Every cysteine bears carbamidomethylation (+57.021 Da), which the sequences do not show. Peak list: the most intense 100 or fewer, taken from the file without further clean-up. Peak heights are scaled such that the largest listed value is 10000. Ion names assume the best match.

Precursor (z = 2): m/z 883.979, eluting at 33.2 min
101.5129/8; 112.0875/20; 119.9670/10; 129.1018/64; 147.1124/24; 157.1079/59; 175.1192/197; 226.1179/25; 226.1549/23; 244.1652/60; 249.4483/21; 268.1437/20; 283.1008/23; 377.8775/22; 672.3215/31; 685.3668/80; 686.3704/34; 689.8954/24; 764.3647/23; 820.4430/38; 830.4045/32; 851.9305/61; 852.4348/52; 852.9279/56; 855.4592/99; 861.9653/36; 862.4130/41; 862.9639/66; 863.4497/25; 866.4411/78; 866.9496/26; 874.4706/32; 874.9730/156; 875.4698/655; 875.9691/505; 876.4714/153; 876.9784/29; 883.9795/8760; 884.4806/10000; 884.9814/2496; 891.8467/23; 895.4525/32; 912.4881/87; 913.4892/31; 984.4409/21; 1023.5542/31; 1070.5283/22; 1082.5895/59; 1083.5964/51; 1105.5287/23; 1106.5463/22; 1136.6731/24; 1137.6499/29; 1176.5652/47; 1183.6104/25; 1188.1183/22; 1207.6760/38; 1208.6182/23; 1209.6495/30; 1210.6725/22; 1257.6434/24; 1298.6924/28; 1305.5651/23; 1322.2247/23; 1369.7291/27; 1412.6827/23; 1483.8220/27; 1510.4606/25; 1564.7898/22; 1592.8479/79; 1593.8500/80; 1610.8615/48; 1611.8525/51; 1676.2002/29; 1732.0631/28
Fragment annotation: y1 +R = 175.1192 | y9 = 912.4881 | y11 +GL = 1082.5895 | y13 +SE = 1298.6924 | y14 +A = 1369.7291 | y16 +QL = 1610.8615 | b6 = 685.3668 | b8 +GL = 855.4592 | b10 +PA = 1023.5542 | b12 +LA = 1207.6760 | b16 = 1592.8479 | y1-H2O = 157.1079 | y9-NH3 = 895.4525 | b2-NH3 = 268.1437 | p-H2O^2 = 874.9730 | p-NH3^2 = 875.4698 | p^2 = 883.9795 | imm. R-NH3 = 112.0875 | b6+i = 686.3704 | p-NH3^2+i = 875.9691 | p-NH3^2+2i = 876.4714 | p-NH3^2+3i = 876.9784 | p^2+i = 884.4806 | p^2+2i = 884.9814 | y9+i = 913.4892 | y11+i = 1083.5964 | b16+i = 1593.8500 | y16+i = 1611.8525
Candidate: RQLASEGLPALAQGAER, 0.99
Modifications: none | Calculated monoisotopic mass: 1765.9435 Da | Matched intensity: 94%

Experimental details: Experimental condition: run type: standard. Tandem mass spectra were obtained by HCD. Sample: chemically synthesised peptides.